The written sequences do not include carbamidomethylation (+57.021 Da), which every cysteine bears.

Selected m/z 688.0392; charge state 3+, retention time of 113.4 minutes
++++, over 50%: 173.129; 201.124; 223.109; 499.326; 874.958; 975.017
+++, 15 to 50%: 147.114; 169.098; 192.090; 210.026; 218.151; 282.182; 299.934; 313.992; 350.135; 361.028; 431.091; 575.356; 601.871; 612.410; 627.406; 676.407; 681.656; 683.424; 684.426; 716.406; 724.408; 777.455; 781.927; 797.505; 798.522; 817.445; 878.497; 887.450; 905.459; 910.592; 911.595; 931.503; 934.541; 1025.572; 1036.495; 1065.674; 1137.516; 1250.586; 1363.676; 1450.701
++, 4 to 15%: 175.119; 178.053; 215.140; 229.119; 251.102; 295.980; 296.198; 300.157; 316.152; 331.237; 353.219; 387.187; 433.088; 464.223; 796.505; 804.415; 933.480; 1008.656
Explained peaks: y1 = 147.114, y2 = 218.151, y3 = 331.237, y5 = 499.326, y6 = 612.410, y9 = 911.595, y10 = 1008.656, y11 = 1065.674, y12^2+ = 601.871, y15^2+ = 716.406, y16^2+ = 781.927, y17^2+ = 817.445, y18^2+ = 874.958, y19^2+ = 931.503, y20^2+ = 975.017, b2 = 201.124, b15 = 1450.701, b3-H2O = 296.198, a2 = 173.129, internal PA = 169.098, internal ID = 229.119, internal IPA = 282.182, internal IDA = 300.157, internal SID = 316.152, internal PALA = 353.219, internal SIDA = 387.187
Possible sequences:
1. ISIDAMGGDHGPSVIIPALAK, secure
Precursor mass error: +1.4 ppm; Cleavages seen: 15 of 20; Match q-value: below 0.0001; Observed mass: 2061.096 Da; Order not fixed by the main ion series: G7-D9, S13-I15, P17-A18

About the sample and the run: Digestion enzyme: trypsin. The mass spectrometer was Q Exactive.